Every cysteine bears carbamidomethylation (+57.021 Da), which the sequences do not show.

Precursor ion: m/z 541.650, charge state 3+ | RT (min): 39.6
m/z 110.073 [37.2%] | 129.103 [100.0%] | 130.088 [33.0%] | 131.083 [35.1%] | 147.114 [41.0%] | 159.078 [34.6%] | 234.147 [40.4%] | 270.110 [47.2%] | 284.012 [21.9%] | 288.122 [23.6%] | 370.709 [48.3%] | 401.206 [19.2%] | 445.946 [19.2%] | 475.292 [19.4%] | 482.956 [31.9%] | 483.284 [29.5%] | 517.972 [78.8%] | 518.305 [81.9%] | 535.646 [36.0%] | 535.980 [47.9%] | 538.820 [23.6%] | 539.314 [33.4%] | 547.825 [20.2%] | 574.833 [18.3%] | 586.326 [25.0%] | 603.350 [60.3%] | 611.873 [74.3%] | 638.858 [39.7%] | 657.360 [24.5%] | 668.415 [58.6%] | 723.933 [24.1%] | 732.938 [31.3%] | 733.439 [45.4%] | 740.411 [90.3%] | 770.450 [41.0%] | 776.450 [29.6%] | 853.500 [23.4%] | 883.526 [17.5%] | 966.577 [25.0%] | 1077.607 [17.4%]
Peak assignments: 129.103 [y1-18], 740.411 [y6], 518.305 [y13^3+ M+1], 517.972 [y13^3+], 611.873 [y10^2+], 603.350 [y5], 668.415 [y11^2+], 370.709 [y6^2+], 535.980 [precursor-17^3+], 270.110 [b3-18], 733.439 [y12^2+ M+1], 147.114 [y1], 770.450 [b7], 234.147 [y2], 638.858 [b11^2+], 110.073 [imm H], 535.646 [precursor-18^3+], 131.083 [a2], 159.078 [b2], 539.314 [y9-17^2+], 130.088 [y1-17], 732.938 [y12^2+], 776.450 [y13^2+], 586.326 [y5-17], 966.577 [y8], 657.360 [b6], 723.933 [y12-18^2+], 538.820 [y9-18^2+], 288.122 [b3], 853.500 [y7], 547.825 [y9^2+], 475.292 [y4], 445.946 [y11^3+], 401.206 [b4], 574.833 [b10^2+], 883.526 [b8], 1077.607 [y9-17]
Potential peptides:
  ASELKQLIHQQLSK, 99%
Mods: none | Elemental formula: C71H123N21O22 | Explained intensity: 95% | Source protein: Centrosomal protein of 76 kDa (CEP76, Q8TAP6) | Position in protein: 8-21 | Protein's organism: Homo sapiens | Precursor neutral mass: 1621.928 Da | Order not fixed by the main ion series: none

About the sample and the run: Derived from Homo sapiens. The proteins underwent trypsin digestion. Fragmentation type: HCD.